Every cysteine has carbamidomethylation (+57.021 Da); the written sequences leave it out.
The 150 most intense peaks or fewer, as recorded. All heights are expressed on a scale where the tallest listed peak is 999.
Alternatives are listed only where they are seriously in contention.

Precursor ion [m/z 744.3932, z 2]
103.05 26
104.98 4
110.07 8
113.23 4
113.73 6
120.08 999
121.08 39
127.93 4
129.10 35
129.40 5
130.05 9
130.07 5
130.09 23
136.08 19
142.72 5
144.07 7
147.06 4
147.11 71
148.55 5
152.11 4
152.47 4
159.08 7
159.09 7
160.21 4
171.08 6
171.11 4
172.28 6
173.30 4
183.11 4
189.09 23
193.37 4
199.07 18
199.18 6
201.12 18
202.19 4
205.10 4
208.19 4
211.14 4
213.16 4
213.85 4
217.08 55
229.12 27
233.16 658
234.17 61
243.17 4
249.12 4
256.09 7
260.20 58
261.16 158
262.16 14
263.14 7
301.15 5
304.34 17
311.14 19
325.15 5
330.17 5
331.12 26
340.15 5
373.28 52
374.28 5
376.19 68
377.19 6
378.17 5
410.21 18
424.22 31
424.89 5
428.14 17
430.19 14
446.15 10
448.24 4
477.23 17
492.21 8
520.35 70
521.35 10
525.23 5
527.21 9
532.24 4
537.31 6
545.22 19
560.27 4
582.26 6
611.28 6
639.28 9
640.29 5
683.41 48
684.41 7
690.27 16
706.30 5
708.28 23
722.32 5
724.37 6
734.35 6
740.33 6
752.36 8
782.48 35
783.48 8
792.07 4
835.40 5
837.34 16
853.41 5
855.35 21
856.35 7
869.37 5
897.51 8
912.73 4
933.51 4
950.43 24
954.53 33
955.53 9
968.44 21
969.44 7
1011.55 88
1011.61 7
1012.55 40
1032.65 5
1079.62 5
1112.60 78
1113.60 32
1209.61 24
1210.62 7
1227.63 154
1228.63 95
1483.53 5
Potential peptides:
1) FLDTGGDVYFLLK (99%)
Error: +0.7 ppm
Explained intensity: 87%
Cleavages seen: 11 of 12
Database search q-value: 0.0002
Measured neutral mass: 1486.772 Da
Order not shown by the fragments: F1-L2
Annotated peaks: 147.11 y1; 260.20 y2; 373.28 y3; 520.35 y4; 683.41 y5; 782.48 y6; 897.51 y7; 954.53 y8; 1011.55 y9; 1112.60 y10; 1227.63 y11; 261.16 b2; 376.19 b3; 477.23 b4; 706.30 b7; 968.44 b9; 129.10 y1-H2O; 130.09 y1-NH3; 243.17 y2-NH3; 1209.61 y11-H2O; 950.43 b9-H2O; 233.16 a2; 159.08 internal-TG; 189.09 internal-DT-CO; 199.07 internal-DT-H2O; 201.12 internal-LD-CO; 217.08 internal-DT; 229.12 internal-LD; 263.14 internal-VY; 311.14 internal-YF; 330.17 internal-LDT; 331.12 internal-DTGG; 378.17 internal-DVY; 410.21 internal-VYF; 424.22 internal-YFL; 525.23 internal-DVYF; 537.31 internal-YFLL; 120.08 F immonium; 136.08 Y immonium; 121.08 F immonium isotope; 234.17 a2 isotope; 262.16 b2 isotope; 374.28 y3 isotope; 377.19 b3 isotope; 521.35 y4 isotope; 684.41 y5 isotope; 783.48 y6 isotope; 955.53 y8 isotope; 969.44 b9 isotope; 1012.55 y9 isotope; 1113.60 y10 isotope; 1210.62 y11-H2O isotope; 1228.63 y11 isotope

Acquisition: The digest was prepared with trypsin. Which instrument? Q Exactive.